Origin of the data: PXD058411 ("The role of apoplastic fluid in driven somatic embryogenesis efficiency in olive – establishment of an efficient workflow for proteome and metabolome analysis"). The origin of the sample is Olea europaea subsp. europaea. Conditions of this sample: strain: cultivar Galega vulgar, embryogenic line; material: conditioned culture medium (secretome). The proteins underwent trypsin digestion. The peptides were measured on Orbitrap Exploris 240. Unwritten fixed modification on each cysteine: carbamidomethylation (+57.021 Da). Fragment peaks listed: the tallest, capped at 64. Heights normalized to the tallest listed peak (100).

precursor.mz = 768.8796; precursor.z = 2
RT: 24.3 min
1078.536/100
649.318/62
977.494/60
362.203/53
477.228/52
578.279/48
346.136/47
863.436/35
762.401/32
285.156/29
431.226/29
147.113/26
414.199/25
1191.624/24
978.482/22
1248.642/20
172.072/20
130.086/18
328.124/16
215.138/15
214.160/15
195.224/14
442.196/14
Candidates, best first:
1) SSNGLTNTLATDGASK: 99%
Chemical formula: C61H105N19O27
Calculated monoisotopic mass: 1535.7427 Da
Precursor error: +1.2 ppm
Intensity explained: 82%
Bonds covered: 10 of 15
Taxon: Olea europaea
Observed mass: 1535.745 Da
Fragment ions:
1078.536/100 y11
649.318/62 y7
977.494/60 y10
362.203/53 y4
477.228/52 y5
578.279/48 y6
346.136/47 b4
863.436/35 ?
762.401/32 y8
285.156/29 internal NGL
431.226/29 ?
147.113/26 y1
414.199/25 ?
1191.624/24 y12
978.482/22 ?
1248.642/20 y13
172.072/20 internal NG
130.086/18 y1-NH3
328.124/16 b4-H2O
215.138/15 internal LT
214.160/15 ?
195.224/14 ?
442.196/14 b5-NH3